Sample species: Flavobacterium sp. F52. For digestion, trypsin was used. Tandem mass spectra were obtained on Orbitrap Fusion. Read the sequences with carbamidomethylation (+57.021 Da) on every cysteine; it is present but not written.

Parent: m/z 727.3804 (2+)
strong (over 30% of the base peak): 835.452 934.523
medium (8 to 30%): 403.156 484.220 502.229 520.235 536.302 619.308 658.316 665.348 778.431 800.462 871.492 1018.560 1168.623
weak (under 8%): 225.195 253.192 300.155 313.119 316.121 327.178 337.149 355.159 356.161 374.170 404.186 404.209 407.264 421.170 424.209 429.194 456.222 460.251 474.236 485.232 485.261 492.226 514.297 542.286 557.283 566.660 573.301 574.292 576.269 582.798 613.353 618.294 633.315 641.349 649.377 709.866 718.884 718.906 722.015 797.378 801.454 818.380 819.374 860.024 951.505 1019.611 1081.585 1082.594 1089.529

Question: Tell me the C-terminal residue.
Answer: Lysine, symbol K.

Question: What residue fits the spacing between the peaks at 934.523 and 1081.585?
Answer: Gap 147.062: phenylalanine (F), residue mass 147.068.

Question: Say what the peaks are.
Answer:
ion	m/z
y3 +IFK	407.264
y4 +E	536.302
y5 +E	665.348
y6 +L	778.431
y7 +G	835.452
y8 +V	934.523
y9 +F	1081.585
y10 +S	1168.623
b5	520.235
b6 +V	619.308
b4-H2O	355.159
b5-H2O	502.229
b7-H2O	658.316
int GLE	300.155
int GLEE	429.194
int LEEI	485.261
y9 isotope	1082.594

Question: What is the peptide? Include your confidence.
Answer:
1) EGVSFVGLEEIFK (99%)

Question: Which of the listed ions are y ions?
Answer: y3, y4, y5, y6, y7, y8, y9 and y10.

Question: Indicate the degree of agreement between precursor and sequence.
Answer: Computed m/z 727.3823, giving -2.6 ppm error.

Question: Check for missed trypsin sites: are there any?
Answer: The peptide contains none.

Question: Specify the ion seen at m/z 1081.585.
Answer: m/z 1081.585 is assigned as y9, that is, the last 9 residues (FVGLEEIFK), charge 1+.